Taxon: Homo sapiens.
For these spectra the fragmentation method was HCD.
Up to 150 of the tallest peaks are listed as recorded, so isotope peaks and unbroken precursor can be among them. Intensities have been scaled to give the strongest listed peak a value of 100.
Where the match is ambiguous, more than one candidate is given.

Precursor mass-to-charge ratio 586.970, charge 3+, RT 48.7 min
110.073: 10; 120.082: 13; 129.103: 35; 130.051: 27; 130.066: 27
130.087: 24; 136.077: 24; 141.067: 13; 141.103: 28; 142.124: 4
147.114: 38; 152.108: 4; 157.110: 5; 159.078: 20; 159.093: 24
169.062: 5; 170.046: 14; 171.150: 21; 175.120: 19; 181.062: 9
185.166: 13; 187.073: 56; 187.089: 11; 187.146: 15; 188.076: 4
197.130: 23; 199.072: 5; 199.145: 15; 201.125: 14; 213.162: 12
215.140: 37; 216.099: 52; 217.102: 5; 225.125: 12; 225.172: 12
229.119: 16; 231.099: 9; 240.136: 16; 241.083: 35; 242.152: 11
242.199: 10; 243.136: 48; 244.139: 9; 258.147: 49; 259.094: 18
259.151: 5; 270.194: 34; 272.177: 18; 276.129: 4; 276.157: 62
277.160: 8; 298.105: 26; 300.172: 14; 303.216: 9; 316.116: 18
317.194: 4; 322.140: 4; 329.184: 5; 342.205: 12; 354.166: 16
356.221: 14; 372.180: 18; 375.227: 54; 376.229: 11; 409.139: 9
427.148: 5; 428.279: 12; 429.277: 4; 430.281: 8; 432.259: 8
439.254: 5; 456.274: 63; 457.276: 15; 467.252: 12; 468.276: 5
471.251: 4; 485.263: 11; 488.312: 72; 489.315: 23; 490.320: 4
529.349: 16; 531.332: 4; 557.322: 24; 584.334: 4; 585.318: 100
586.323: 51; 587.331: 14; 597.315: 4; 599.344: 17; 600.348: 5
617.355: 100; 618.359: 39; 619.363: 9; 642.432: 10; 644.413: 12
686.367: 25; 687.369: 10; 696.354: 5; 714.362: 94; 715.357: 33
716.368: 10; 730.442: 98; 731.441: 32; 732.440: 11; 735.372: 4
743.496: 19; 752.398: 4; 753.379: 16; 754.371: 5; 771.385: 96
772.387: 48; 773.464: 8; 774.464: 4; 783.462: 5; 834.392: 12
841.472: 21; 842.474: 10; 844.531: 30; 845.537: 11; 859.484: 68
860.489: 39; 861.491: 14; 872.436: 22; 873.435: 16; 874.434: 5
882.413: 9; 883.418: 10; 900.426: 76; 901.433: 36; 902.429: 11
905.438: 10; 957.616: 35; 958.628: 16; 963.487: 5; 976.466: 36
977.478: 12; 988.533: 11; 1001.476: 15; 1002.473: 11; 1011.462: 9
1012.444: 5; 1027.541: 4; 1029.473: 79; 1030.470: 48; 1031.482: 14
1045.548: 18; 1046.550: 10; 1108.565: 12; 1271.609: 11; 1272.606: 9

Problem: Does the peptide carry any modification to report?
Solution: None.

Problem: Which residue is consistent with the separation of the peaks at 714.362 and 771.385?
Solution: They sit 57.023 apart, and that matches glycine (G) (residue mass 57.021).

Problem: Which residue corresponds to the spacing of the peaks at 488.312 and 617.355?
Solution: For a gap of 129.043, the match is glutamate (E), with residue mass 129.043.

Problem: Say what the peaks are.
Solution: 129.10: y1-18, 130.09: y1-17, 147.11: y1, 159.08: EG-28 internal, 159.09: immonium W, 169.06: EG-18 internal, 185.17: LV-28 internal, 187.07: EG internal, 188.08: EG internal+i, 201.13: VE-28 internal, 213.16: LV internal, 215.14: EL-28 internal, 225.13: EL-18 internal, 229.12: VE internal, 231.10: EE-28 internal, 241.08: EE-18 internal, 242.20: a2, 243.14: EL internal, 244.14: EL internal+i, 258.15: y2-18, 259.09: EE internal, 259.15: y2-18+i, 270.19: b2, 272.18: LW-28 internal, 276.16: y2, 277.16: y2+i, 298.11: EEG-18 internal, 300.17: LW internal, 316.12: EEG internal, 342.21: ELV internal, 354.17: EEL-18 internal, 356.22: LEL internal, 372.18: EEL internal, 375.23: y3, 376.23: y3+i, 428.28: a3, 439.25: b3-17, 456.27: b3, 457.28: b3+i, 471.25: ELVE internal, 485.26: ELEL internal, 488.31: y4, 489.32: y4+i, 490.32: y4+2i, 557.32: a4, 585.32: b4, 586.32: b4+i, 587.33: b4+2i, 599.34: y5-18, 600.35: y5-18+i, 617.36: y5, 618.36: y5+i, 619.36: y5+2i, 686.37: a5, 687.37: a5+i, 696.35: b5-18, 714.36: b5, 730.44: y6, 731.44: y6+i, 732.44: y6+2i, 753.38: b6-18, 771.39: b6, 772.39: b6+i, 841.47: y7-18, 842.47: y7-18+i, 859.48: y7, 860.49: y7+i, 861.49: y7+2i, 872.44: a7, 873.44: a7+i, 874.43: a7+2i, 882.41: b7-18, 900.43: b7, 901.43: b7+i, 902.43: b7+2i, 988.53: y8, 1001.48: a8, 1002.47: a8+i, 1011.46: b8-18, 1012.44: b8-17, 1027.54: y9-18, 1029.47: b8, 1030.47: b8+i, 1045.55: y9, 1046.55: y9+i, 1271.61: b10, 1272.61: b10+i

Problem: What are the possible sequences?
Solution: RLWEEGEELELVEK, 99%

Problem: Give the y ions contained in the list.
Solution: y1, y2, y3, y4, y5, y6, y7, y8 and y9.

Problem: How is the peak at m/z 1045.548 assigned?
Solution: Identity of m/z 1045.548: y9 - the last 9 residues (GEELELVEK), charge 1+.